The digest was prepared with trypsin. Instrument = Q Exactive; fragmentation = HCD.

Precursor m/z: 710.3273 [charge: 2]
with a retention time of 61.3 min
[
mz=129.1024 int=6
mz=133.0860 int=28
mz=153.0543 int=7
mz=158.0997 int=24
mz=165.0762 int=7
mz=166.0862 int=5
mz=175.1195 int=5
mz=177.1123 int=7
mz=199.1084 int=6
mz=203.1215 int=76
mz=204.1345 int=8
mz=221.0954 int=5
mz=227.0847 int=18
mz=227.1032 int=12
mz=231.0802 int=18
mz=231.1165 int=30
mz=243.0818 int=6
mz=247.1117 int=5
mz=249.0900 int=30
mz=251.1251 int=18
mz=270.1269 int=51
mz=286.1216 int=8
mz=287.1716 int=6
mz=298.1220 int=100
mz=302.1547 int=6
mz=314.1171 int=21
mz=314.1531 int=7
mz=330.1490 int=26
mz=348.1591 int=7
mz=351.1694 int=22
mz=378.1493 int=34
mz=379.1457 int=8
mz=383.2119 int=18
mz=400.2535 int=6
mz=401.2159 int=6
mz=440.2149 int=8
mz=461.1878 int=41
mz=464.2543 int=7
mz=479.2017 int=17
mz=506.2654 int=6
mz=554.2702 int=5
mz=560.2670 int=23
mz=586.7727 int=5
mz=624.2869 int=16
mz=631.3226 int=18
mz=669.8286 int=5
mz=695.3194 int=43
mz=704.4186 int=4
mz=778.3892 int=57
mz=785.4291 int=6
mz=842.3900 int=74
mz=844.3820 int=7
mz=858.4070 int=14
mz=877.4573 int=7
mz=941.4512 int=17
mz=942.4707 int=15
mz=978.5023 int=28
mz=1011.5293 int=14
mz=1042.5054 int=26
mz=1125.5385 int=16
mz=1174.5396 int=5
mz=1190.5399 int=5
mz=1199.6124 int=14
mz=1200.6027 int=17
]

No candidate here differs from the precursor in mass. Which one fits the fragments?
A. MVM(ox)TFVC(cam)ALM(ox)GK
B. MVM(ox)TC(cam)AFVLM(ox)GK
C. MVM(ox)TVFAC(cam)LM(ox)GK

MVM(ox)TVFAC(cam)LM(ox)GK (C). In terms of matched b and y ions, the counts are 10 for A, 8 for B and 12 for C.

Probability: 85%
Other candidates: M(ox)VMTVFAC(cam)LM(ox)GK, 10%
Interpreted peaks (top candidate): 129.1024 y1-H2O | 203.1215 a2 | 204.1345 y2 | 231.1165 b2 | 287.1716 y3-CH4SO | 314.1531 b3-CH4SO | 348.1591 y6 2+ | 351.1694 y3 | 378.1493 b3 | 379.1457 internal FAC(cam) | 400.2535 y4-CH4SO | 461.1878 b4-H2O | 464.2543 y4 | 479.2017 b4 | 624.2869 y5 | 631.3226 y6-CH4SO | 695.3194 y6 | 778.3892 y7-CH4SO | 842.3900 y7 | 877.4573 y8-CH4SO | 941.4512 y8 | 978.5023 y9-CH4SO | 1042.5054 y9 | 1125.5385 y10-CH4SO